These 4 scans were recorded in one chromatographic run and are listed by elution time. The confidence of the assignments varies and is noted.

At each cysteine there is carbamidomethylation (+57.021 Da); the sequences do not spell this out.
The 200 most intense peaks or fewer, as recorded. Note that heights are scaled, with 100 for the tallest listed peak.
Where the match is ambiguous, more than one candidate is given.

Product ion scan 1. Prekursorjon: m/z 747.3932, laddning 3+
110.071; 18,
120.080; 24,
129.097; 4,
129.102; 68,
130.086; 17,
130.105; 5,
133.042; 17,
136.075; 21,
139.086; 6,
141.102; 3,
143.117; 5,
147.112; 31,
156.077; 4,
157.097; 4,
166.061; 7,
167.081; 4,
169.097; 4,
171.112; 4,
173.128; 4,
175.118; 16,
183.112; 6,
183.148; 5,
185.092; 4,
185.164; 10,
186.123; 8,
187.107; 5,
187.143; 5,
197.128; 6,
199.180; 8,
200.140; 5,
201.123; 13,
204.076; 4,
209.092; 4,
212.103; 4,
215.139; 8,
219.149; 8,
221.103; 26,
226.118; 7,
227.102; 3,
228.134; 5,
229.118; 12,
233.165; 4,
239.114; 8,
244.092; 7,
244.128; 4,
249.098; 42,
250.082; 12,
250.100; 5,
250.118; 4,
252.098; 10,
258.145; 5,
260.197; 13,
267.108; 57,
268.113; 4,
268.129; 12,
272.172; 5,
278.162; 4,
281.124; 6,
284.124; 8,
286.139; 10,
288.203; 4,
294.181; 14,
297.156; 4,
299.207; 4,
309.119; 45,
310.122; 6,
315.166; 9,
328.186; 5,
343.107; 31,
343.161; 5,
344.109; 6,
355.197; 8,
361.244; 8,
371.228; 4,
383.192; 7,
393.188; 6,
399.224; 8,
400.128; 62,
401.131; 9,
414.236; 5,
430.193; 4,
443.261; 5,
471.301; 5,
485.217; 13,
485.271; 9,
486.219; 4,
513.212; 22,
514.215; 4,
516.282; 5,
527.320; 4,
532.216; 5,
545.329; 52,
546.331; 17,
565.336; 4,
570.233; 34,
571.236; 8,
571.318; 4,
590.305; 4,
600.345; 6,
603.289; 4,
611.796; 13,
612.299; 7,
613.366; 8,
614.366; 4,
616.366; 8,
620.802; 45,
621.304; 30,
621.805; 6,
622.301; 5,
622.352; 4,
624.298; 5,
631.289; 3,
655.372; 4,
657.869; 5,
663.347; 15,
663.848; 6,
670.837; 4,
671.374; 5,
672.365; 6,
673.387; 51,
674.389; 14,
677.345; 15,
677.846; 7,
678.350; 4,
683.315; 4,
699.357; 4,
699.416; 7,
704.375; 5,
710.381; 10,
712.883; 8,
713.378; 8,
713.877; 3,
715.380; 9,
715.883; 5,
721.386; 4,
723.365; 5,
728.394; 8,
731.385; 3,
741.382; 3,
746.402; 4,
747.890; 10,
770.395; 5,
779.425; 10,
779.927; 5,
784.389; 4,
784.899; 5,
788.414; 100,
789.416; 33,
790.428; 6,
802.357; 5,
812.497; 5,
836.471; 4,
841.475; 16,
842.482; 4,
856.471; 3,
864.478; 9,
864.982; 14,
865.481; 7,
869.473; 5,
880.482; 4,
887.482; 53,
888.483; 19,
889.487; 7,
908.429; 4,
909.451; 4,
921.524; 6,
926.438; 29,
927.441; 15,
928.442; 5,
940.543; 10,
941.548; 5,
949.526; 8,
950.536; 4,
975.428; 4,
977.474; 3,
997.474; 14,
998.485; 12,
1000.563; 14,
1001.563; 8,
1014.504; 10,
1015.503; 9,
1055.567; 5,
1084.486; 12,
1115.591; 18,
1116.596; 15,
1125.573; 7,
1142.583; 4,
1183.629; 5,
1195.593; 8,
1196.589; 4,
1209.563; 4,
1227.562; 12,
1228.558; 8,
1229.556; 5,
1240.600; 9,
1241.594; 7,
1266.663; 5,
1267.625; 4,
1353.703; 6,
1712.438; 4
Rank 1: [-18.0106]-EACGLGLKDAKDLVDGAPSTIK
Match confidence: moderate
Ion assignments: y1-H2O (129.10), y1-NH3 (130.09), y1-H2O M+1 (130.11), imm. C(cam) (133.04), AP-CO internal (141.10), GL-CO internal (143.12), y1 (147.11), PS-CO internal (157.10), PS-H2O internal (167.08), AP internal (169.10), GL internal (171.11), PS internal (185.09), TI-CO internal (187.14), TI-H2O internal (197.13), AK internal (200.14), DL-CO internal (201.12), TI internal (215.14), GAP internal (226.12), GLG internal (228.13), DL internal (229.12), DGA internal (244.09), KD internal (244.13), y2 (260.20), PST-H2O internal (268.13), PST internal (286.14), GLK internal (299.21), KDA internal (315.17), DLV internal (328.19), b3 (343.11), VDGA internal (343.16), b3 M+1 (344.11), y3 (361.24), PSTI internal (399.22), b4 (400.13), b4 M+1 (401.13), GLKD internal (414.24), DAKD internal (430.19), KDAK internal (443.26), a5 (485.22), a5 M+1 (486.22), b5 (513.21), b5 M+1 (514.22), y5-H2O (527.32), y5 (545.33), y5 M+1 (546.33), b6 (570.23), b6 M+1 (571.24), b12-H2O++ (611.80), b12-H2O++ M+1 (612.30), y6 (616.37), b12++ (620.80), b12++ M+1 (621.30), b12++ M+2 (621.81), b12++ M+3 (622.30), y12++ (622.35), y7-H2O (655.37), y13++ (657.87), y7 (673.39), y7 M+1 (674.39), b13++ (677.35), b13++ M+1 (677.85), b13++ M+2 (678.35), b7 (683.32), y21+++ (710.38), y14++ (715.38), y14++ M+1 (715.88), p-H2O+++ (741.38), y15++ (779.43), y15++ M+1 (779.93), b15++ (784.39), y8 (788.41), y8 M+1 (789.42), y17++ (864.48), y17++ M+1 (864.98), y17++ M+2 (865.48), y9-H2O (869.47), y9 (887.48), y9 M+1 (888.48), y9 M+2 (889.49), b9-H2O (908.43), b9 (926.44), b9 M+1 (927.44), b9 M+2 (928.44), y19++ (949.53), b10 (997.47), b10 M+1 (998.49), y10 (1000.56), y10 M+1 (1001.56), y11 (1115.59), y11 M+1 (1116.60), b11 (1125.57), b12 (1240.60), b12 M+1 (1241.59)

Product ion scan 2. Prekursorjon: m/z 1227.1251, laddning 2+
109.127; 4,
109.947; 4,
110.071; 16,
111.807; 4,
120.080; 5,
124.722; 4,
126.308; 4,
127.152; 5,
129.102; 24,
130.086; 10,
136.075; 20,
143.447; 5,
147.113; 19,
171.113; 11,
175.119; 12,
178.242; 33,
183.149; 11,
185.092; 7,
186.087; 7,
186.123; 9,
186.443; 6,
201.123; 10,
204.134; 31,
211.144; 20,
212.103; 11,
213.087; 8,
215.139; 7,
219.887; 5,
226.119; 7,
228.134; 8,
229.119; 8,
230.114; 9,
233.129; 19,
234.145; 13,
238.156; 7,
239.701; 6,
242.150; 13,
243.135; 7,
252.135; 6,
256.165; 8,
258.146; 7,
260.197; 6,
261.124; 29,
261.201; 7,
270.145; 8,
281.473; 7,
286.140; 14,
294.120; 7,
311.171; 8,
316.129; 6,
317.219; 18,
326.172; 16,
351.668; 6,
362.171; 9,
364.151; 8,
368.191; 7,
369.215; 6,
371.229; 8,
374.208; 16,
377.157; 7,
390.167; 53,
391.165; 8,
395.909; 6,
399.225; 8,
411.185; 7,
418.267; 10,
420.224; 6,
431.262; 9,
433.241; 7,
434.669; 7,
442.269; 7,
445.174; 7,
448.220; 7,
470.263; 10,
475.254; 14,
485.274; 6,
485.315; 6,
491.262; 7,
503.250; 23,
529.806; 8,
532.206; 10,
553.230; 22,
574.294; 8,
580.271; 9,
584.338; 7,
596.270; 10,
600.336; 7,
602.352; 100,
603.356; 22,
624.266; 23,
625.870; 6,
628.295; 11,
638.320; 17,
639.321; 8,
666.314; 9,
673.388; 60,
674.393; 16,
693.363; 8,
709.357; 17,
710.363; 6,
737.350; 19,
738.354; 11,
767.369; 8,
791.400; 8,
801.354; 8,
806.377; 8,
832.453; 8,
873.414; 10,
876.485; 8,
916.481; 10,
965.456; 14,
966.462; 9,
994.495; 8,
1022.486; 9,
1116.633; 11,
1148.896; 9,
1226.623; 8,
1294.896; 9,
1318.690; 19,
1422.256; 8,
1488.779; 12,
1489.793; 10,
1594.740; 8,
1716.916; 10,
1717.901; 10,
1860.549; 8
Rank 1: LPYEYALDGISN[+0.9840]TQTIAPSTLGK
Match confidence: strong
Ion assignments: y1-H2O (129.10), y1-NH3 (130.09), imm. Y (136.08), y1 (147.11), a2 (183.15), y2-H2O (186.12), y2 (204.13), b2 (211.14), GIS internal (258.15), LDG internal (286.14), y3 (317.22), EYA internal (364.15), IAPS internal (369.22), b3 (374.21), PYE internal (390.17), LDGI internal (399.23), y4 (418.27), a4 (475.25), b4 (503.25), PYEY internal (553.23), y6-H2O (584.34), y6 (602.35), y6 M+1 (603.36), PYEYA internal (624.27), a5 (638.32), a5 M+1 (639.32), b5 (666.31), y7 (673.39), y7 M+1 (674.39), a6 (709.36), a6 M+1 (710.36), b6 (737.35), b6 M+1 (738.35), b8 (965.46), b8 M+1 (966.46), a9 (994.50), b9 (1022.49), y11 (1116.63), y13 (1318.69), y15 (1488.78), y15 M+1 (1489.79), y17 (1716.92)

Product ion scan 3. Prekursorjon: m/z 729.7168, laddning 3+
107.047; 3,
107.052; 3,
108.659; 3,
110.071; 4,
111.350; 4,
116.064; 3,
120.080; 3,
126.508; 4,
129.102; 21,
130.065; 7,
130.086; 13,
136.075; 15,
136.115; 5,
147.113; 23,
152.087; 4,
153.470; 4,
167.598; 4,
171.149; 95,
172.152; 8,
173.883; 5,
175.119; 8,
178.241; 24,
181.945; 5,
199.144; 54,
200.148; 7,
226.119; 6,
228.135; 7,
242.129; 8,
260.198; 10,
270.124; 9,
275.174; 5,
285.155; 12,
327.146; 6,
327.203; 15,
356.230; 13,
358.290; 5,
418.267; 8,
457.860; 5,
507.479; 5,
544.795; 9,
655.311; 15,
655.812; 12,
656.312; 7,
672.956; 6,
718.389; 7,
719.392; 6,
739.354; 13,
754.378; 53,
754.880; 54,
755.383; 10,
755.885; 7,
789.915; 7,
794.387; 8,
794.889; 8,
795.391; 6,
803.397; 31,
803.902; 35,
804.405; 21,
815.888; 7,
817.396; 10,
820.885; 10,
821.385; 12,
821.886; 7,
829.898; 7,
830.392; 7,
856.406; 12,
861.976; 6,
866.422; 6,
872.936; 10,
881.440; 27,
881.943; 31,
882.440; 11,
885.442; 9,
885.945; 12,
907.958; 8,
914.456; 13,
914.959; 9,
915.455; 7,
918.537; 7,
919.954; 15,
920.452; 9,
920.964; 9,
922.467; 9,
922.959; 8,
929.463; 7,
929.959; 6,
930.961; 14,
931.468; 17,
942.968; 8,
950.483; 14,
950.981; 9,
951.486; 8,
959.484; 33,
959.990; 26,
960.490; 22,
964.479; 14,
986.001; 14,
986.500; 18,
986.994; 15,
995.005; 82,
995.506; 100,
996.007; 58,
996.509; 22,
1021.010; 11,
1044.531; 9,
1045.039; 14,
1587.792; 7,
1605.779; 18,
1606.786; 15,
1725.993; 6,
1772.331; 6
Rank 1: VVAGVGVPQLSAIYDVYSALK + a calcium ion in place of two protons (+37.947 Da) (site open)
Match confidence: strong
Ion assignments: y1-H2O (129.10), y1-NH3 (130.09), imm. Y (136.08), y1 (147.11), a2 (171.15), a2 M+1 (172.15), b2 (199.14), b2 M+1 (200.15), PQ internal (226.12), VAG internal (228.14), y2 (260.20), AGVG internal (285.16), b4 (327.20), y4 (418.27), y13++ (754.88), y13++ M+1 (755.38), y13++ M+2 (755.89), y14-H2O++ (794.39), y14-H2O++ M+1 (794.89), y14-H2O++ M+2 (795.39), y14++ (803.40), y14++ M+1 (803.90), y14++ M+2 (804.41), y16-NH3++ (872.94), y16++ (881.44), y16++ M+1 (881.94), y16++ M+2 (882.44), y17-NH3++ (922.47), y17++ (930.96), y17++ M+1 (931.47), y18-H2O++ (950.48), y18-H2O++ M+1 (950.98), y18-H2O++ M+2 (951.49), y18++ (959.48), y18++ M+1 (959.99), y18++ M+2 (960.49), y19-H2O++ (986.00), y19-H2O++ M+1 (986.50), y19-H2O++ M+2 (986.99), y19++ (995.01), y19++ M+1 (995.51), y19++ M+2 (996.01), y19++ M+3 (996.51), y20++ (1044.53), y20++ M+1 (1045.04), y14-H2O (1587.79), y14 (1605.78), y14 M+1 (1606.79)

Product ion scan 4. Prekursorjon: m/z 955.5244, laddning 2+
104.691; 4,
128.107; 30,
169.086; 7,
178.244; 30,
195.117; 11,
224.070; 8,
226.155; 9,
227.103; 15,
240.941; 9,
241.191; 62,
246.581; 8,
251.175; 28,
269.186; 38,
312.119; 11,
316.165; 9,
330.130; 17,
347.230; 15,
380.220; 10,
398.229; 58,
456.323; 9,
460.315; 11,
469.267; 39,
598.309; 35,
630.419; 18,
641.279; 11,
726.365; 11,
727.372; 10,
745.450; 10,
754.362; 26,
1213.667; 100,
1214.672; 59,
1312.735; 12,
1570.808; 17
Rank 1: [+42.0106]-LLEAEVPEIEDGLISIK
Match confidence: strong
Ion assignments: a1 (128.11), PE internal (227.10), a2 (241.19), b2-H2O (251.18), b2 (269.19), EAE-H2O internal (312.12), EAE internal (330.13), y3 (347.23), b3-H2O (380.22), b3 (398.23), y4 (460.32), b4 (469.27), b5 (598.31), y6 (630.42), PEIEDG internal (641.28), y7 (745.45), y11 (1213.67), y11 M+1 (1214.67), y12 (1312.74)

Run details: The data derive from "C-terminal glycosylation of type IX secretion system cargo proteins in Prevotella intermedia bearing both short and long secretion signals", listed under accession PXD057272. The sample was prepared from Prevotella intermedia ATCC 25611 = DSM 20706. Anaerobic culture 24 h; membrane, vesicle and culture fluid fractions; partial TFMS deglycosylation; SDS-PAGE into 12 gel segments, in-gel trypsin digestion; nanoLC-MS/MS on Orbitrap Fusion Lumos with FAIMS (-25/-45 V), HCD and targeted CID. Peptides were generated by digestion with trypsin. Analysis was carried out on Orbitrap Fusion Lumos.